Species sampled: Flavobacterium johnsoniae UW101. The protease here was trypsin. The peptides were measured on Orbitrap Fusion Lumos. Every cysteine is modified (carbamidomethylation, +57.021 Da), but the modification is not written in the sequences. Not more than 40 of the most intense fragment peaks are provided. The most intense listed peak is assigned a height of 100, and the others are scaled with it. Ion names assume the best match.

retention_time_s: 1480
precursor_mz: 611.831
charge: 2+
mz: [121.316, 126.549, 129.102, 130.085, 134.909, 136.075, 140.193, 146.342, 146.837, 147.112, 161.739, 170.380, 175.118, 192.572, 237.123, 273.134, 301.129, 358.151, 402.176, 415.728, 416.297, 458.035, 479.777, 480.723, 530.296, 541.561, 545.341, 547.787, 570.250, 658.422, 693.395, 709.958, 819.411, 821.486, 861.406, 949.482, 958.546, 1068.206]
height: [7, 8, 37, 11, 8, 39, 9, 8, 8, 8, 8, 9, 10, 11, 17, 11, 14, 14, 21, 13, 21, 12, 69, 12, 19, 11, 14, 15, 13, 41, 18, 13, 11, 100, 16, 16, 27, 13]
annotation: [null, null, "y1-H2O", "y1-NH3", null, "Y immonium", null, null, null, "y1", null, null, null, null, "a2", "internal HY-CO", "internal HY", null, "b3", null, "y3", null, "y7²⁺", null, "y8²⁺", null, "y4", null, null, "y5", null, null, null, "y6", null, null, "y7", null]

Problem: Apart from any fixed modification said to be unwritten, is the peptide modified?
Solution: Negative.

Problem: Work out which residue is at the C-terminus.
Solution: Lysine (K)

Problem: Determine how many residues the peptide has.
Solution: A total of 9 residues.

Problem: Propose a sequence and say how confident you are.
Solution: YTHYLELRK
Reliability: 99%

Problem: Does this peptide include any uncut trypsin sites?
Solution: 1: after R8.

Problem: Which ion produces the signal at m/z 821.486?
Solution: That peak, m/z 821.486, is y6: the last 6 residues (YLELRK), charge 1+.

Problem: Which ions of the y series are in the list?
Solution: y1, y3, y4, y5, y6, y7 and y8.